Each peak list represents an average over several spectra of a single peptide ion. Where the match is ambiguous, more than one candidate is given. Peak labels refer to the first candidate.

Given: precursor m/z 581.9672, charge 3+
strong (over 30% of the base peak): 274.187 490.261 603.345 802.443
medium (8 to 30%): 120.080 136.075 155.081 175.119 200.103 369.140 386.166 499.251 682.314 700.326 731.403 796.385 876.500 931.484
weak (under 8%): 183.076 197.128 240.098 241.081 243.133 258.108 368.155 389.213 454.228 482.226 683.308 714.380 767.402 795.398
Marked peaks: [(175.119, "y1+"), (200.103, "int AQ"), (240.098, "b2-H2O+"), (241.081, "b2-NH3+"), (243.133, "int LE"), (258.108, "b2+"), (274.187, "y2+"), (368.155, "b3-H2O+"), (369.140, "b3-NH3+"), (386.166, "b3+"), (389.213, "y3+"), (482.226, "b4-NH3+"), (490.261, "y4+"), (499.251, "b4+"), (603.345, "y5+"), (682.314, "b6-H2O+"), (683.308, "b6-H2O+ iso1"), (700.326, "b6+"), (714.380, "y6-NH3+"), (731.403, "y6+"), (795.398, "b7-H2O+"), (796.385, "b7-NH3+"), (802.443, "y7+"), (931.484, "y8+")]
Candidates, best first:
1) QEQISNLEAQITDVR (prob. 0.99)
Molecular formula: C72H122N22O28 | Intensity explained: 84% | From protein: Keratin, type I cytoskeletal 9 (KRT9, P35527) | Location: 413-427

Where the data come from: Species sampled: Homo sapiens. Peptide fragmentation: HCD.